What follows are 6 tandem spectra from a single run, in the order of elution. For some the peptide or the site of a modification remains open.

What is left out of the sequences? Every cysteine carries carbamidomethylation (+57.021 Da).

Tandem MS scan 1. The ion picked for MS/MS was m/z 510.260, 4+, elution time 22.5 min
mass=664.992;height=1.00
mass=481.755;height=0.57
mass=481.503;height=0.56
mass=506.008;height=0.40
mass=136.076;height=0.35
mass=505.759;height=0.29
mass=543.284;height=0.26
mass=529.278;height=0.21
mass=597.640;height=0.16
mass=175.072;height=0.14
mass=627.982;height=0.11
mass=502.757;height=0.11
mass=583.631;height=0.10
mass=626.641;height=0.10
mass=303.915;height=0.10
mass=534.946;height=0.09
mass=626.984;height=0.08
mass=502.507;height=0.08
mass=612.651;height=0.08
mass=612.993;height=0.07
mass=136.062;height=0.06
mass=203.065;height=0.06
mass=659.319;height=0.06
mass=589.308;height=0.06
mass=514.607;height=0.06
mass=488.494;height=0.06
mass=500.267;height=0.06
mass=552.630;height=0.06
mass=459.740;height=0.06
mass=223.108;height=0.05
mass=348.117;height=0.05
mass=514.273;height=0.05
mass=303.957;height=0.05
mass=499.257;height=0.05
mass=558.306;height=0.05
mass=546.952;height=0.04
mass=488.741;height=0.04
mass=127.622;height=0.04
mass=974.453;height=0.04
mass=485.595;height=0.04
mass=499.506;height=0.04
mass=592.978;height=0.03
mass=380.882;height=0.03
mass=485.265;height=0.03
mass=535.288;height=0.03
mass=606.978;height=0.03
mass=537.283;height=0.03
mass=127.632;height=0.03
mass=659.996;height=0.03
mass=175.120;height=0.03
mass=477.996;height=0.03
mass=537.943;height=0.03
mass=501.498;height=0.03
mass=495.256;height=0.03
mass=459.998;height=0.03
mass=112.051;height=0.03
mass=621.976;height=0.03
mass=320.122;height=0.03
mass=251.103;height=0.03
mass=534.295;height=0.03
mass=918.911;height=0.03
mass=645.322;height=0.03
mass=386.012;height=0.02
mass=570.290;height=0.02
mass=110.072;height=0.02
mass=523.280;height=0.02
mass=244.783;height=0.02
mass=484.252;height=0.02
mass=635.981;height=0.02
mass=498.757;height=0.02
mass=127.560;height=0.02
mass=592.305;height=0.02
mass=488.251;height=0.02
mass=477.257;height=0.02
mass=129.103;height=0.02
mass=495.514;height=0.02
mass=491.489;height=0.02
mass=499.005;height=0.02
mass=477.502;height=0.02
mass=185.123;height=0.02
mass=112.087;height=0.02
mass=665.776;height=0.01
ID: unknown

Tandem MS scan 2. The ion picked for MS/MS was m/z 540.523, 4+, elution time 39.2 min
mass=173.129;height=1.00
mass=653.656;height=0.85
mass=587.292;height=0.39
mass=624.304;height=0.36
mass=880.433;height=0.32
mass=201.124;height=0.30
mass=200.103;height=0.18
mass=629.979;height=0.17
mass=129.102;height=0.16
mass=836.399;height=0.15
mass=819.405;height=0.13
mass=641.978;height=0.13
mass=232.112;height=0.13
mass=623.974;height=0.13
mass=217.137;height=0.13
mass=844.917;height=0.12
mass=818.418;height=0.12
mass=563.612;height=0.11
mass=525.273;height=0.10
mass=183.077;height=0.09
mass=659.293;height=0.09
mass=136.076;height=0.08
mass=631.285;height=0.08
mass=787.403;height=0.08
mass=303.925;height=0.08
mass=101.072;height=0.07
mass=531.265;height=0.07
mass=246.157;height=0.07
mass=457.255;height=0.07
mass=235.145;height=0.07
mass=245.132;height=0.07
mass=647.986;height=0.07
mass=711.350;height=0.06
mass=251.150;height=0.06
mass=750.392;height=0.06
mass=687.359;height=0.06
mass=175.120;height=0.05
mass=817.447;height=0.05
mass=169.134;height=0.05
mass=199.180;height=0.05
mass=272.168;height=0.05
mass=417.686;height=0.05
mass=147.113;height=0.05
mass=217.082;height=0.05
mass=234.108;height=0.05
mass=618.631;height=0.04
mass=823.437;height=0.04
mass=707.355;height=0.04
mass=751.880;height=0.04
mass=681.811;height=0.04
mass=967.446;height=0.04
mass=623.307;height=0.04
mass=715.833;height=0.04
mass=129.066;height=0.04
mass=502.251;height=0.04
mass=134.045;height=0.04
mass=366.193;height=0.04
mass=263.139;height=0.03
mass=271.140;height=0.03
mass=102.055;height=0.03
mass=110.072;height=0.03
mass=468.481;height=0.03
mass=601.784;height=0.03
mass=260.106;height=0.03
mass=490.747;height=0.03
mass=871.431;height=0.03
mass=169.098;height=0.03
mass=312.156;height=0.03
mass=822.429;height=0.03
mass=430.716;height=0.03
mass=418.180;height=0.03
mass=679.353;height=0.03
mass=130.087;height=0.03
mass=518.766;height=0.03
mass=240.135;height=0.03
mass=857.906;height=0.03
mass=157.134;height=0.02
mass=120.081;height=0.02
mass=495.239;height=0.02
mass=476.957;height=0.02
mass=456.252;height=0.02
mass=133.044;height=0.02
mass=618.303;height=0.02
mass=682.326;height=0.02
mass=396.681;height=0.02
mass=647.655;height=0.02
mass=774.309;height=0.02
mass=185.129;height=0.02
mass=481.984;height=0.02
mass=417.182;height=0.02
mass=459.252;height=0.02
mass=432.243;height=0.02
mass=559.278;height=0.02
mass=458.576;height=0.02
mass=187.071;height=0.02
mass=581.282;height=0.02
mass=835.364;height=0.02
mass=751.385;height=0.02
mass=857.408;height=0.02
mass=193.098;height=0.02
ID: no reliable match

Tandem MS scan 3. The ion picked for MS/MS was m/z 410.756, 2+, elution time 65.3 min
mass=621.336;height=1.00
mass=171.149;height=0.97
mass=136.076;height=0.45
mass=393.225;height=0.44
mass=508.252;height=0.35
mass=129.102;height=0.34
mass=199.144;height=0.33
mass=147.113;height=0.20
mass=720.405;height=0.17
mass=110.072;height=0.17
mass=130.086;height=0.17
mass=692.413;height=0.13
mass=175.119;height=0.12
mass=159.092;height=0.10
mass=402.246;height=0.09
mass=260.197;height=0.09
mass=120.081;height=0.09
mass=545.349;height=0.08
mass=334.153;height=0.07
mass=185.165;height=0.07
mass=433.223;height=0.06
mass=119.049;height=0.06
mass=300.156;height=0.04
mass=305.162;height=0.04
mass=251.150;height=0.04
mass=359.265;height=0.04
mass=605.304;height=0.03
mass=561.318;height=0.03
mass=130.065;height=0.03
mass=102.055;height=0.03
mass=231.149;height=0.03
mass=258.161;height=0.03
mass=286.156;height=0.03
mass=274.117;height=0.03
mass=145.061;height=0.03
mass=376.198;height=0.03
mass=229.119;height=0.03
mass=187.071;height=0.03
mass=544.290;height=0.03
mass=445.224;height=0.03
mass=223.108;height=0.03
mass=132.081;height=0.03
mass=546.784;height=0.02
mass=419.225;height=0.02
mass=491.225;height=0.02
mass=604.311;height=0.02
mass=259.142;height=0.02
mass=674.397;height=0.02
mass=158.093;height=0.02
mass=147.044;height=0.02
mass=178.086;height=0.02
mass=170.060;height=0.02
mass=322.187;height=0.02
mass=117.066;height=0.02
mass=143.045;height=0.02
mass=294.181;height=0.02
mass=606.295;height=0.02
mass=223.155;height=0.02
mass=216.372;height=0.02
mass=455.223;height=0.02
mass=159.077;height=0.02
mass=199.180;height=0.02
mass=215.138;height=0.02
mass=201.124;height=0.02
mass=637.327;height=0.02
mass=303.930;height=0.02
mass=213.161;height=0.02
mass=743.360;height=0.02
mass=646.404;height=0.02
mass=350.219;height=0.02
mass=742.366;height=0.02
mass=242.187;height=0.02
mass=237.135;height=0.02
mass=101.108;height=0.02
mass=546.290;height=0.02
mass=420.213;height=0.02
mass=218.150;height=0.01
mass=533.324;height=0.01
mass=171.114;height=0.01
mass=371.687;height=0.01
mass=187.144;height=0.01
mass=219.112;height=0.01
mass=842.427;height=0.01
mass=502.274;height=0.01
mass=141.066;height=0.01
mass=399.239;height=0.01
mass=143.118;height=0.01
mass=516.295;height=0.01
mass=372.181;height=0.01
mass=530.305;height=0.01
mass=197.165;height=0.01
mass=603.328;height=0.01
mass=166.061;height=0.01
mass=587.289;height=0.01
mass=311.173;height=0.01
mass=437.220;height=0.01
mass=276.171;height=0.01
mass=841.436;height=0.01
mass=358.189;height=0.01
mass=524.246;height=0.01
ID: not identified

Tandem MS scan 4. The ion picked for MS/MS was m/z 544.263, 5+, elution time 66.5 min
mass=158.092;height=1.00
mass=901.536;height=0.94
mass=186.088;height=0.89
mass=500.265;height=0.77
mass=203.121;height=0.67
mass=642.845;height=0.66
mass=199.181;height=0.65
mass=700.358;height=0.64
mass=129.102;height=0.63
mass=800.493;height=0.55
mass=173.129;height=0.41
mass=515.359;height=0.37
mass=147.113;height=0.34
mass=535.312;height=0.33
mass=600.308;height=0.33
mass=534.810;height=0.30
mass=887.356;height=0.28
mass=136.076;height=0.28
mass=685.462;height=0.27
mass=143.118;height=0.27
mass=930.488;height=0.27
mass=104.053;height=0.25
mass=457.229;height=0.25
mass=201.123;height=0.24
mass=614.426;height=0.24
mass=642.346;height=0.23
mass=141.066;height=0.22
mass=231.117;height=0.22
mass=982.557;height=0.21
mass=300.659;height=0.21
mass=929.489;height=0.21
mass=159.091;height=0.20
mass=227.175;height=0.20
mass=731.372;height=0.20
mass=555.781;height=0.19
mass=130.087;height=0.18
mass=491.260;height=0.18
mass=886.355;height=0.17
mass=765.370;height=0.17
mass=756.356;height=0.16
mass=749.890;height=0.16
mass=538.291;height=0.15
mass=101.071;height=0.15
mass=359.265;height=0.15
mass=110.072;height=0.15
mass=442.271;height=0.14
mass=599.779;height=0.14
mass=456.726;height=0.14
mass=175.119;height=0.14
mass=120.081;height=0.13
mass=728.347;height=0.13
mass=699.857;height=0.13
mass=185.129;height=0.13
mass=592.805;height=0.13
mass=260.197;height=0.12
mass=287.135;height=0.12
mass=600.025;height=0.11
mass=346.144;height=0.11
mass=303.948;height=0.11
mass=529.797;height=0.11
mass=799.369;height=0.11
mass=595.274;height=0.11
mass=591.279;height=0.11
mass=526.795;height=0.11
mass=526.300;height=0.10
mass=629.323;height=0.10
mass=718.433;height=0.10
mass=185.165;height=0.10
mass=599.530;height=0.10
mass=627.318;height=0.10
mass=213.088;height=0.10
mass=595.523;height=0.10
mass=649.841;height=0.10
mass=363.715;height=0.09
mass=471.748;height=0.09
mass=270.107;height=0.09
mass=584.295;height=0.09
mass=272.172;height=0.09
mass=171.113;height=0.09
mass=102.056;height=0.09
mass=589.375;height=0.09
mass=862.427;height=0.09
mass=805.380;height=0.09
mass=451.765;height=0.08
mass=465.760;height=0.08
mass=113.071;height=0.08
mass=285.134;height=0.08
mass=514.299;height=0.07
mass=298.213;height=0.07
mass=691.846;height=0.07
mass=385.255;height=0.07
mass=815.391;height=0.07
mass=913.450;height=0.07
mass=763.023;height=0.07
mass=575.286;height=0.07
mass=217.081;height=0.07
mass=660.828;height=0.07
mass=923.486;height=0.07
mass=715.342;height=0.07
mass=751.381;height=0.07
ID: unknown
Some peaks fit a peptide that may have been co-isolated: NATDAVGVVLK, charge 2, m/z 543.81; its peaks: 147.113 y1, 186.088 b2, 260.197 y2, 287.135 b3, 359.265 y3, 515.359 y5, 614.426 y6, 685.462 y7, 800.493 y8, 901.536 y9

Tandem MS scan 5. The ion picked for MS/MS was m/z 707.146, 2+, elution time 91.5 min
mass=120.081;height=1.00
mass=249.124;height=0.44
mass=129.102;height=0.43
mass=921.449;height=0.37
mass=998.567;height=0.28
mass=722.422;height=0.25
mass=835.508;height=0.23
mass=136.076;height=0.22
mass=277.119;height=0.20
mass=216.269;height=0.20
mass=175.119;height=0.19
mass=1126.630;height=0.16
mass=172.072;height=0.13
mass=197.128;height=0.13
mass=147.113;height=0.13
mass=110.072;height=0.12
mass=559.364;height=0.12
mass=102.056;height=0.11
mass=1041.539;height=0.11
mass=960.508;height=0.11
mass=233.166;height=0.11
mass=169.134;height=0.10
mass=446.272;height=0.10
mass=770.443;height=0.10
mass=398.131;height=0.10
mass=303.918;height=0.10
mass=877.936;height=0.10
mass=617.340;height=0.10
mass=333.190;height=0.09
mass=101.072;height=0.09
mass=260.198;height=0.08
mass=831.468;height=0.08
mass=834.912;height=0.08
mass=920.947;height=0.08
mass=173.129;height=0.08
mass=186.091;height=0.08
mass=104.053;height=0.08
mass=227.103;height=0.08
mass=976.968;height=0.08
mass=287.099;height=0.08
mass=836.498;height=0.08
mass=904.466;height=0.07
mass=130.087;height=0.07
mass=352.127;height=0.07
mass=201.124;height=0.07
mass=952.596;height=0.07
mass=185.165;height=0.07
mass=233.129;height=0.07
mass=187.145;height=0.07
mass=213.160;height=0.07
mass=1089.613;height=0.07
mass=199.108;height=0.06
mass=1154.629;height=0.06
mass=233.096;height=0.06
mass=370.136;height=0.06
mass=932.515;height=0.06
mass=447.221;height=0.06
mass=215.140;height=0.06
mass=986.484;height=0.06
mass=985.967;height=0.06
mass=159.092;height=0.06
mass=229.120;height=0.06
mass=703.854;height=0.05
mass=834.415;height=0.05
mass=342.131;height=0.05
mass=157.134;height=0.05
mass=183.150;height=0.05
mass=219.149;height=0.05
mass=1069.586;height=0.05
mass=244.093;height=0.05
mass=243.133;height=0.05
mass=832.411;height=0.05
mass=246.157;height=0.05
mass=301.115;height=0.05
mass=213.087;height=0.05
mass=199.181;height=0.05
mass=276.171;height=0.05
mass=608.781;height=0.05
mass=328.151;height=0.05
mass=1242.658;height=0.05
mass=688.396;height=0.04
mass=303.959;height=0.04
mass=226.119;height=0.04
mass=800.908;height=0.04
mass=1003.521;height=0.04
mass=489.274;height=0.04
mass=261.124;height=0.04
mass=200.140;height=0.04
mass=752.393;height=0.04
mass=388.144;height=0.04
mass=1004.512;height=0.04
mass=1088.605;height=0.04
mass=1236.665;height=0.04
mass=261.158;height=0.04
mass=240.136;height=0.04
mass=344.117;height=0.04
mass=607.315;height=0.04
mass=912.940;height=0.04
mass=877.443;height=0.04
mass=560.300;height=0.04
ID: none found

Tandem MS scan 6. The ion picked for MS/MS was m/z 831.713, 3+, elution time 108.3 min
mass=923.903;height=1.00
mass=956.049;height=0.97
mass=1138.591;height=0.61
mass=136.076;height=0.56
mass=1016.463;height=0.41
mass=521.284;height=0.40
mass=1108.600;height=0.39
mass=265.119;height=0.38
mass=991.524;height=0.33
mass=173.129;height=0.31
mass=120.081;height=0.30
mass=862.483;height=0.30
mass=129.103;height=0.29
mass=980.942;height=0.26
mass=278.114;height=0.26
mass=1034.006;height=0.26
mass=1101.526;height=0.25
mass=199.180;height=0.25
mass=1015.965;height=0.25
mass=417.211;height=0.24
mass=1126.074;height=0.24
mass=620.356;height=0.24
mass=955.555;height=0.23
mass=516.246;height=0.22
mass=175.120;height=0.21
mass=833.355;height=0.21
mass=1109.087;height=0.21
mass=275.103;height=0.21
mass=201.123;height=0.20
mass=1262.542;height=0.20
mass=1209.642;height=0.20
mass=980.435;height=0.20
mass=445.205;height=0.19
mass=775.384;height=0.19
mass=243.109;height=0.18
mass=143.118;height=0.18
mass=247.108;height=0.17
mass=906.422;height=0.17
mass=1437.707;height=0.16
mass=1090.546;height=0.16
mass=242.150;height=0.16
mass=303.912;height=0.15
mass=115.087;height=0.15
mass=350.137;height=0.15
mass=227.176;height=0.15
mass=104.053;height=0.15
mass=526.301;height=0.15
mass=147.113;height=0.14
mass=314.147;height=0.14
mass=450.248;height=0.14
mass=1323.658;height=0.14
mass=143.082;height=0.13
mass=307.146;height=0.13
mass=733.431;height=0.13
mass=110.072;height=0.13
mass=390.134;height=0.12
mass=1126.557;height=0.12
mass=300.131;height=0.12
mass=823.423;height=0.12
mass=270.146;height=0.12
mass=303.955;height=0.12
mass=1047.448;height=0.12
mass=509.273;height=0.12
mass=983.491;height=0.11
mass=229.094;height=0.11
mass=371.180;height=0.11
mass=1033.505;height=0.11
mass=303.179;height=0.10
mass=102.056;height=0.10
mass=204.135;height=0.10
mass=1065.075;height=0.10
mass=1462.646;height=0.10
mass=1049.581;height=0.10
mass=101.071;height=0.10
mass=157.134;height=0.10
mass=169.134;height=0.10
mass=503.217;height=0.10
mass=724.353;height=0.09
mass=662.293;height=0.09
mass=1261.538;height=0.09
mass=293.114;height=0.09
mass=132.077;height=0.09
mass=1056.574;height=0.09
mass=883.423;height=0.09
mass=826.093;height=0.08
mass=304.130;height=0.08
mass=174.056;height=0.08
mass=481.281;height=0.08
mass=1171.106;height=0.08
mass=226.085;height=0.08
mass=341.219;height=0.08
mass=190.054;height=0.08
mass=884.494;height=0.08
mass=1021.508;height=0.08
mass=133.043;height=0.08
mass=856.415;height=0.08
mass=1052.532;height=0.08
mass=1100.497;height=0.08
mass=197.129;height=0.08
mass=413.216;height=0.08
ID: EYGIALPCLLDADRYFCECK (90%)
Ions assigned: 923.903 y14++, 136.076 Imm-Y, 1016.463 y16++ iso1, 265.119 a2, 120.081 Imm-F, 129.103 y1-H2O, 980.942 y15++ iso1, 1015.965 y16++, 516.246 b5-H2O, 275.103 b2-H2O, 980.435 y15++, 445.205 b4-H2O, 242.150 int GIA, 350.137 b3, 147.113 y1, 307.146 y2, 102.056 a1, 293.114 b2, 133.043 Imm-C(cam)
Apparently also in the isolation window: LLNNAFEELVAFQR, charge 2, m/z 832.44; its peaks: 175.120 y1, 227.176 b2, 303.179 y2, 341.219 b3, 450.248 y3, 521.284 y4, 526.301 b5, 620.356 y5, 862.483 y7, 991.524 y8, 1138.591 y9

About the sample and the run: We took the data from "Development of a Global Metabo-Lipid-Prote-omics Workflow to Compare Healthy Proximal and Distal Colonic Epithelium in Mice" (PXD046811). The sample material stems from Mus musculus. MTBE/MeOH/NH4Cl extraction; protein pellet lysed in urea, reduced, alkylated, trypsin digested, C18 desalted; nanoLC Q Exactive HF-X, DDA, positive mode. Digestion of the proteins employed trypsin. Peptides were fragmented with HCD and the spectra were recorded on Q Exactive HF-X.